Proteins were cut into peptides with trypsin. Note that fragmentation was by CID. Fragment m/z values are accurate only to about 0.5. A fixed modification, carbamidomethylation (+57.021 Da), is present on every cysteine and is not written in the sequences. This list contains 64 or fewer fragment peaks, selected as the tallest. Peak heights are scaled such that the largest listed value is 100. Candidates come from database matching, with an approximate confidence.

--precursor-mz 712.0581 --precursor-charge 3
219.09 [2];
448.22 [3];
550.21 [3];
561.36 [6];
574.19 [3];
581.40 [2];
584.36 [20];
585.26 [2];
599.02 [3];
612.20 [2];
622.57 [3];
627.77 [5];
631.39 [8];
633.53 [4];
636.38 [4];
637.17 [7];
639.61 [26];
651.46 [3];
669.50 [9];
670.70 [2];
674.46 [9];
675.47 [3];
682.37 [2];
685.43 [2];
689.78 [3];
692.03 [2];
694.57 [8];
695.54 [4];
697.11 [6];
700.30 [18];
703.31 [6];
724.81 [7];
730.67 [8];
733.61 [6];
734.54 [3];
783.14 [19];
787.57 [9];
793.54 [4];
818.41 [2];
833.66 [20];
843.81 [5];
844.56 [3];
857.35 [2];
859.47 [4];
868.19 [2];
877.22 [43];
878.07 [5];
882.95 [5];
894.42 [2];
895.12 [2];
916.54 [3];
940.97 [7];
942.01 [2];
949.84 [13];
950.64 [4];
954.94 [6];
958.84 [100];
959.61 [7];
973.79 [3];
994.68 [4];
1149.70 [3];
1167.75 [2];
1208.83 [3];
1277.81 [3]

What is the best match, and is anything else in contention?
AFYSTVQNHLGELILTISK - almost certain

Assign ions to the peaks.
448.22 -> y4; 561.36 -> y5; 916.54 -> y8; 973.79 -> y9; 733.61 -> y13++; 783.14 -> y14++; 833.66 -> y15++; 877.22 -> y16++; 958.84 -> y17++; 639.61 -> y17+++; 219.09 -> b2; 581.40 -> b10++; 994.68 -> b18++; 669.50 -> y12++ or b6; 674.46 -> y6 or b12++; 787.57 -> y7 or b14++; 949.84 -> y17-H2O++ or y17-NH3++

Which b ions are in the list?
b2, b10 and b18.

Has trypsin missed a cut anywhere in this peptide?
It has none.

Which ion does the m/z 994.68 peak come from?
For m/z 994.68, the assignment is b18++: the first 18 residues (AFYSTVQNHLGELILTIS), charge 2+.